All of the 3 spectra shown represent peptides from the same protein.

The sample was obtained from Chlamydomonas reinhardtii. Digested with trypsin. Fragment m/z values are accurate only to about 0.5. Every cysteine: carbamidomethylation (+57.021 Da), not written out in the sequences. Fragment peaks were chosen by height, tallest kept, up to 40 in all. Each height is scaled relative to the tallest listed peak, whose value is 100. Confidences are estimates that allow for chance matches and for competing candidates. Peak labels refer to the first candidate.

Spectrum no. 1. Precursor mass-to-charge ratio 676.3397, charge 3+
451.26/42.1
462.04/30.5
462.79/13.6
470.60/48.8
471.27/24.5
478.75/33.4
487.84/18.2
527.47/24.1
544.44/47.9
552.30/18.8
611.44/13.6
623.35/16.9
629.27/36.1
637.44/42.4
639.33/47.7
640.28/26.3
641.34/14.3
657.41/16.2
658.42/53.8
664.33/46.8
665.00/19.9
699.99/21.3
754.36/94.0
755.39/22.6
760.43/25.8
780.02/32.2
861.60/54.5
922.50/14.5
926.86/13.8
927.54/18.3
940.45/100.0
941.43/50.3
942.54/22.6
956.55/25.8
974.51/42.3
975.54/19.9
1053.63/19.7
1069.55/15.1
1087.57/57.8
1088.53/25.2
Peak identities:
ion	m/z
y3 +YLR	451.26
y4 +T	552.30
y5 +S	639.33
y6 +D	754.36
y7 +W	940.45
y8 +I	1053.63
y8++	527.47
y11++ +MTL	699.99
b6	629.27
b7 +M	760.43
b9 +TL	974.51
b9++	487.84
b10 +I	1087.57
b10++	544.44
b11++ +W	637.44
b16++	926.86
y7-H2O	922.50
b9-H2O++	478.75
b10-H2O	1069.55
b14-H2O++	780.02
b15-H2O++	861.60
y5 iso1	640.28
y6 iso1	755.39
y7 iso1	941.43
b9 iso1	975.54
b10 iso1	1088.53
Top hit: AASWNVMTLIWDSTYLR, probable

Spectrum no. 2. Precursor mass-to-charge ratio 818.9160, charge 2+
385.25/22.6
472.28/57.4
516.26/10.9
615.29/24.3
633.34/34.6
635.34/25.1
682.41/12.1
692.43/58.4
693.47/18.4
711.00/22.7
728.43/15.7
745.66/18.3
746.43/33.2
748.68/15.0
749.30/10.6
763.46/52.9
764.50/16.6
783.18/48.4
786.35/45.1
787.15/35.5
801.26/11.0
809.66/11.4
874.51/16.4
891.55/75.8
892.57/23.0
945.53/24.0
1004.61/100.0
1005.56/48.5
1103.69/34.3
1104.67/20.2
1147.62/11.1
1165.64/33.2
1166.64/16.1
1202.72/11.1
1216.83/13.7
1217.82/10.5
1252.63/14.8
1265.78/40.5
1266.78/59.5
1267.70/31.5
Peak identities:
ion	m/z
y3 +PLR	385.25
y4 +S	472.28
y5 +Y	635.34
y6 +G	692.43
y7 +A	763.46
y8 +Q	891.55
y9 +I	1004.61
y10 +V	1103.69
y11 +L	1216.83
y12++ +M[+15.9949]	682.41
y13++ +G	711.00
b6	633.34
b7 +I	746.43
b8 +Q	874.51
b9 +A	945.53
b11 +GY	1165.64
b12 +S	1252.63
b5-H2O	516.26
b6-H2O	615.29
b7-H2O	728.43
b11-H2O	1147.62
y6 iso1	693.47
y7 iso1	764.50
y8 iso1	892.57
y9 iso1	1005.56
y10 iso1	1104.67
b11 iso1	1166.64
y11 iso1	1217.82
Top hit: TDGM[+15.9949]LVIQAGYSPLR, confident

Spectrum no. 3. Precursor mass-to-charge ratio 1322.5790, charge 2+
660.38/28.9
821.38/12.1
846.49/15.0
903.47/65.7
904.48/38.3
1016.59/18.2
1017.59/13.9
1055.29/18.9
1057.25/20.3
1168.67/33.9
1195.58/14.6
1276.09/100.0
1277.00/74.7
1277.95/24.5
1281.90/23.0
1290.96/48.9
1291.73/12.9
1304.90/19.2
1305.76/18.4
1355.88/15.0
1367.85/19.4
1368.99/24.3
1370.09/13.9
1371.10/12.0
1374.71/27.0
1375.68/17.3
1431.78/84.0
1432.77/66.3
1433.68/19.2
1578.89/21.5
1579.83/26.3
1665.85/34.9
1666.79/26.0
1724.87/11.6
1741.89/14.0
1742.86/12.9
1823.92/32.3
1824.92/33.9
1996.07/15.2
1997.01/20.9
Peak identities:
ion	m/z
y5	660.38
y6 +W	846.49
y7 +G	903.47
y8 +I	1016.59
y11 +PNM[+15.9949]	1374.71
y12 +G	1431.78
y13 +F	1578.89
y14 +S	1665.85
y16 +GT	1823.92
y18 +GD	1996.07
y19++ +L	1055.29
b7	821.38
b16	1741.89
b11-H2O	1195.58
b16-NH3	1724.87
y7 iso1	904.48
y8 iso1	1017.59
y11 iso1	1375.68
y12 iso1	1432.77
y13 iso1	1579.83
y14 iso1	1666.79
b16 iso1	1742.86
y16 iso1	1824.92
y18 iso1	1997.01
Top hit: WSFDLGDGTSFGPNM[+15.9949]IGWGNWQR, confident

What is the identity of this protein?
GH16 domain-containing protein (CHLRE_02g115950v5, A0A2K3E3A1).

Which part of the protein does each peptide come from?
WSFDLGDGTSFGPNMIGWGNWQR (53-75), TDGMLVIQAGYSPLR (94-108), AASWNVMTLIWDSTYLR (234-250).

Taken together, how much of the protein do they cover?
Sequence coverage: 55/326 residues, 17%.